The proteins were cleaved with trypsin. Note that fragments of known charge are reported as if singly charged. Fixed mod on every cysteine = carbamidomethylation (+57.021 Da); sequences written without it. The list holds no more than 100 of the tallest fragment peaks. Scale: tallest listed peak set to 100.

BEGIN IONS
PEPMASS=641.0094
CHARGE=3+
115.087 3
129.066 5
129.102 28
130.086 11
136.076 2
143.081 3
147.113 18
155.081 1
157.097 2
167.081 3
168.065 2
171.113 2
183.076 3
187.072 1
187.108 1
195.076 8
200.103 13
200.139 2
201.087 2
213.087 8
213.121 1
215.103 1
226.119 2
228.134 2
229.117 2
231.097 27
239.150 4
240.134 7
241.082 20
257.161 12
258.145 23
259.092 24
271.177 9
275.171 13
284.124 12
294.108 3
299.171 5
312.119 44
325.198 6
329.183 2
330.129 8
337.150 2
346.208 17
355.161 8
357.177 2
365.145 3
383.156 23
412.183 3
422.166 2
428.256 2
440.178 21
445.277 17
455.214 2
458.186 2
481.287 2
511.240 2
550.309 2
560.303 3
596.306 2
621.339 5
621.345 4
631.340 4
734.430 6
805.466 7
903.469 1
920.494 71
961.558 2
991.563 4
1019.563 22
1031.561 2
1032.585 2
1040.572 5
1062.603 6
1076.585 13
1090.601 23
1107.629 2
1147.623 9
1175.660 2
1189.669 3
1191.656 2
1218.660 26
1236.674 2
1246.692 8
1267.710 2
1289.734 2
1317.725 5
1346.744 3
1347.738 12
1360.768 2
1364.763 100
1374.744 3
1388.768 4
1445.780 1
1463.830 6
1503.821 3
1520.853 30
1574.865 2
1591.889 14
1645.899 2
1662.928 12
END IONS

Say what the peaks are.
ion	m/z
y1	147.11
y2	275.17
y3	346.21
y4	445.28
y5	560.30
y6	631.34
y10	1040.57
y12	1267.71
y13	1364.76
y14	1463.83
y15	1520.85
y16	1591.89
y17	1662.93
b2	259.09
b3	330.13
b5	458.19
y1-H2O	129.10
y1-NH3	130.09
y2-H2O	257.16
y2-NH3	258.15
y3-NH3	329.18
y13-H2O	1346.74
y13-NH3	1347.74
y15-NH3	1503.82
y16-NH3	1574.87
y17-NH3	1645.90
b2-H2O	241.08
b3-H2O	312.12
b4-H2O	383.16
b5-H2O	440.18
a2	231.10
int(AA-CO)	115.09
int(AG)	129.07
int(AA)	143.08
int(GV)	157.10
int(VA)	171.11
int(EA-H2O)	183.08
int(AD)	187.07
int(DV-CO)	187.11
int(QA)	200.10
int(EA)	201.09
int(DV)	215.10
int(PQ)	226.12
int(AGV)	228.13
int(VAQ)	299.17
int(PAR)	325.20
int(ADVA)	357.18
int(PARPQ)	550.31
int(PQALAD)	596.31
int(PARPQA)	621.35

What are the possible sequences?
1. EEAAGVPARPQALADVAQK, probability 0.99

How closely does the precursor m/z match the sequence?
A theoretical m/z of 641.0094 puts the error at -0.1 ppm.

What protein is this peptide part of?
Protein PTCD3 homolog, mitochondrial (LOC118263788, A0A9R0EG51, Spodoptera frugiperda), residues 598 to 616.

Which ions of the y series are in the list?
y1, y2, y3, y4, y5, y6, y10, y12, y13, y14, y15, y16 and y17.